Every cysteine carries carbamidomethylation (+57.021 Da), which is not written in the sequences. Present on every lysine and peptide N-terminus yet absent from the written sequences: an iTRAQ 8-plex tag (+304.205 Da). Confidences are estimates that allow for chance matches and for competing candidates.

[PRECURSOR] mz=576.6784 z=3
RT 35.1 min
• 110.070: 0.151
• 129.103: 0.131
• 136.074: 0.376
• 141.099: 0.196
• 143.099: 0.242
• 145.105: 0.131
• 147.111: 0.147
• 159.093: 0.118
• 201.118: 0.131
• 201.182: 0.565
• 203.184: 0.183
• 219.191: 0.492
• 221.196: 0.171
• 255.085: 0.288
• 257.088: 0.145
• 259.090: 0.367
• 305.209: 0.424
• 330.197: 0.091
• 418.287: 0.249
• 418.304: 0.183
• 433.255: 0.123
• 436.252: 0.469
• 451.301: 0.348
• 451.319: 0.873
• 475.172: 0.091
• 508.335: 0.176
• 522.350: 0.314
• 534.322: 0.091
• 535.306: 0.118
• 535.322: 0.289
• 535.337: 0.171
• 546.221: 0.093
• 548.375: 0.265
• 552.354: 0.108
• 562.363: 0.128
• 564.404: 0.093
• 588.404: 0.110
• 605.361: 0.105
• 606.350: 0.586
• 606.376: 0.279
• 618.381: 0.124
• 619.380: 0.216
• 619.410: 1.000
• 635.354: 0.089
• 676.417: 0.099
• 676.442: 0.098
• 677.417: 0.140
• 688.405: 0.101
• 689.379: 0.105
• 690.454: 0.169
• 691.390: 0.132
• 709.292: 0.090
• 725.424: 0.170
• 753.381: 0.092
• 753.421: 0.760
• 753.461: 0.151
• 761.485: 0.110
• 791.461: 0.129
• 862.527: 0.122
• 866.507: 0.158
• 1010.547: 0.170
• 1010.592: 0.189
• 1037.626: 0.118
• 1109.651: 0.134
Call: MVAFISGVPAK - almost certain, 99%
Calculated mass: 1727.0265 Da
Cleavages seen: 9 of 10
Precursor neutral mass: 1727.013 Da
Order not shown by the fragments: S6-G7
Ion assignments: y3 (619.410); y1 (451.319); b4 (753.421); b3 (606.350); b1 (436.252); y2 (522.350); b2 (535.322); b7 (1010.547); a4 (725.424); b5 (866.507); b8 (1109.651); y6 (862.527)

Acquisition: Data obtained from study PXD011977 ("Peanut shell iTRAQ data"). The sample comes from Arachis hypogaea. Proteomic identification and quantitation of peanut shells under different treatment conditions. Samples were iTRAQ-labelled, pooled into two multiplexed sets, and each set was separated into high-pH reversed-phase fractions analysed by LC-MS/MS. Sample conditions: run type: fraction series; material: shell; extract: high-pH reversed-phase peptide fraction; itraq channels: mixed treatment conditions. Proteins were subjected to digestion with trypsin. The mass spectrometer was TripleTOF 5600.